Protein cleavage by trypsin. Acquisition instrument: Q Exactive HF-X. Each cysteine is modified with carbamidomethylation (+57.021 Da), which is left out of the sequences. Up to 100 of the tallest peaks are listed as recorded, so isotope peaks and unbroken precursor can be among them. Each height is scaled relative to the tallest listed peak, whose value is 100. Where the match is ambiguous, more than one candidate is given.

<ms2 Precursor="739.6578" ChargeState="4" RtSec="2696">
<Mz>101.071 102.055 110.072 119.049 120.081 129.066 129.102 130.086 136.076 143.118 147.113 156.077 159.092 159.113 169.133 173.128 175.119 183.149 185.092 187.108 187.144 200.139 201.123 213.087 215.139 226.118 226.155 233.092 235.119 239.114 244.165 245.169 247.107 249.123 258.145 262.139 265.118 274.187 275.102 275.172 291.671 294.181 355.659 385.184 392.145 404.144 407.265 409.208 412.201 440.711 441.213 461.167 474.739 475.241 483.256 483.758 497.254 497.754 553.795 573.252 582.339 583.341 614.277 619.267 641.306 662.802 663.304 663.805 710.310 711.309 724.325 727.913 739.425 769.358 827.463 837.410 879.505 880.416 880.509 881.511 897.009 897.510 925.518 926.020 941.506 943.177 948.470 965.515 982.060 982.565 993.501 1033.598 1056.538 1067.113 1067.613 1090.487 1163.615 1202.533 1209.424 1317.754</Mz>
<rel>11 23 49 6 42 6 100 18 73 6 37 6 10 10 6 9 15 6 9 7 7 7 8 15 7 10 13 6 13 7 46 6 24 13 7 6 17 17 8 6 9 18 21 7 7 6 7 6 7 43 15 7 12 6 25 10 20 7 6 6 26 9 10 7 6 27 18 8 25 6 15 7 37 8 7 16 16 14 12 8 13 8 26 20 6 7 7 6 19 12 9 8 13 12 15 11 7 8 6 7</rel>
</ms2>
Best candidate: KGEEEHLGILGPQLHANVGDKVNIIFK
Probability: 99%
Mods: none
Chemical formula: C133H215N37O39
Precursor mass error: +1.5 ppm
Bonds covered: 14 of 26
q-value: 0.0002
Precursor neutral mass: 2954.602 Da
Matched peaks: 101.071 imm(Q), 102.055 imm(E), 110.072 imm(H), 120.081 imm(F), 129.102 y1-H2O, 130.086 y1-NH3, 147.113 y1, 294.181 y2, 355.659 b6(2+), 407.265 y3, 412.201 b7(2+), 440.711 b8(2+), 441.213 b8(2+) iso1, 497.254 b9(2+), 497.754 b9(2+) iso1, 553.795 b10(2+), 573.252 b5, 710.310 b6, 711.309 b6 iso1, 727.913 y13(2+), 880.416 b8, 897.009 y16(2+), 897.510 y16(2+) iso1, 925.518 y17(2+), 926.020 y17(2+) iso1, 943.177 y26(3+), 982.060 y18(2+), 982.565 y18(2+) iso1, 993.501 b9, 1033.598 y9, 1067.113 y20(2+), 1067.613 y20(2+) iso1, 1163.615 b11, 1317.754 y12
Apparently also in the isolation window: IMKGEADAM[Oxidation]SLDGGYLYIAGK, 3+, precursor 740.37. Ions: 275.172 y3, 827.463 y7, 941.506 y9, 1056.538 y10